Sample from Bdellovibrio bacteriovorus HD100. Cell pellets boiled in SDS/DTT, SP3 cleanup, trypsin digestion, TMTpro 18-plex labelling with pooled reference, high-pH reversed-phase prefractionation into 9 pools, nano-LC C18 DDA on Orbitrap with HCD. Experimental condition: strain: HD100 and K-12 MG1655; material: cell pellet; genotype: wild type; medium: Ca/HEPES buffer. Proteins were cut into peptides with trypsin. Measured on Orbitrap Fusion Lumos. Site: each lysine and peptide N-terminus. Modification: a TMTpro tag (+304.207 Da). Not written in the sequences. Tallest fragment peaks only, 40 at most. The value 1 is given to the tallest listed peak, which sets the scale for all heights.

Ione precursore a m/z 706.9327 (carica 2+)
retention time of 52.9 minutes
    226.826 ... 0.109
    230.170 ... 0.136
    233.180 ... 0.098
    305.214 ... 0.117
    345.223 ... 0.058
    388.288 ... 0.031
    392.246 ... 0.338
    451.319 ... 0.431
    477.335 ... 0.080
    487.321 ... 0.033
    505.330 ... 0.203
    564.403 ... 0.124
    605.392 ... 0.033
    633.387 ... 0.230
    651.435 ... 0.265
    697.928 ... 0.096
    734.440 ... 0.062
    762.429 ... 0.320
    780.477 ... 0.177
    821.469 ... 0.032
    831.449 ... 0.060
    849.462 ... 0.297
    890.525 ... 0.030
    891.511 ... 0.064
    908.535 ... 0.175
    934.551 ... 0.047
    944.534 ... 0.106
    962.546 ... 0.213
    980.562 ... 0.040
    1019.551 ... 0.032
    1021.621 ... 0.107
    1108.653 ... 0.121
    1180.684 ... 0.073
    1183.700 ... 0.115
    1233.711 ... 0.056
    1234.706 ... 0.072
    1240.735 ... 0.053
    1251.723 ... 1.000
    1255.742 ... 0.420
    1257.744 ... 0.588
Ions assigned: 305.214 (whole tag) | 392.246 (b1) | 451.319 (y1) | 477.335 (a2) | 487.321 (b2-H2O) | 505.330 (b2) | 564.403 (y2) | 605.392 (a3) | 633.387 (b3) | 651.435 (y3) | 697.928 (parent-H2O^2) | 734.440 (a4) | 762.429 (b4) | 780.477 (y4) | 821.469 (a5) | 831.449 (b5-H2O) | 849.462 (b5) | 890.525 (y5-H2O) | 891.511 (y5-NH3) | 908.535 (y5) | 934.551 (a6) | 944.534 (b6-H2O) | 962.546 (b6) | 1021.621 (y6)
Interpretation: SIQESIK (99%)
Mods: only the fixed ones; Backbone bonds with an ion: 6 of 6; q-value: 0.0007; From protein: enoyl-CoA hydratase (Bd1836, Q6MM12); Protein's organism: Bdellovibrio bacteriovorus